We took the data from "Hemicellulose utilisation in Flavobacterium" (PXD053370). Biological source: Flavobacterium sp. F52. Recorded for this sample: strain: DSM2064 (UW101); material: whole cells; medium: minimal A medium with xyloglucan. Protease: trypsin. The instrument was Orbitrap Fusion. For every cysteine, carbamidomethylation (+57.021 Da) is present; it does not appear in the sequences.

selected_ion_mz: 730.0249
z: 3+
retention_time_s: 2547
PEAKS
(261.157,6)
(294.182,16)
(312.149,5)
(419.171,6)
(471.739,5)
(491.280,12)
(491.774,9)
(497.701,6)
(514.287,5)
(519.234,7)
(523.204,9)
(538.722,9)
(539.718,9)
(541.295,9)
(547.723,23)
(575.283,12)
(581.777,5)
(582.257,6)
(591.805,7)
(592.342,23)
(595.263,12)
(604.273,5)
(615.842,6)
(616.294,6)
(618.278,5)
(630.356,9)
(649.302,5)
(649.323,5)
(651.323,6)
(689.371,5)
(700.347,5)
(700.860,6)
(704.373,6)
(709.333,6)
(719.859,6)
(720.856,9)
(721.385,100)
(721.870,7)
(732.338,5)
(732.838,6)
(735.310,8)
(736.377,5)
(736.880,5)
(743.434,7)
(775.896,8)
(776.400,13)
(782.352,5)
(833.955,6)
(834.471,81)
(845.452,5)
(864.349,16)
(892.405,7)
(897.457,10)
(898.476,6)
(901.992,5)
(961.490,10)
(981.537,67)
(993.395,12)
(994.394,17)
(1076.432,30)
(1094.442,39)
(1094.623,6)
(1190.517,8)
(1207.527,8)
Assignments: y2 +FK (294.18), y5 +NAL (592.34), y6 +E (721.39), y7 +L (834.47), y8 +F (981.54), y8++ (491.28), y9 +I (1094.62), b4 (519.23), b6 +TD (735.31), b7 +E (864.35), b8 +E (993.40), b9 +T (1094.44), b9++ (547.72), b10 +I (1207.53), b10++ (604.27), y13-H2O++ (775.90), b9-H2O (1076.43), b9-H2O++ (538.72), b10-H2O++ (595.26), internal IF (261.16), y13-H2O++ 13C (776.40)
Matches:
1) AFYHTDEETIFLENALFK (99%)
Formula: C103H146N22O31 | Mass error: +0.2 ppm | Share of listed intensity explained: 63% | Bonds covered: 10 of 17 | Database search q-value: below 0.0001 | Observed mass: 2187.053 Da | Order taken from the database: A1-H4, T5-D6, N14-L16, F17-K18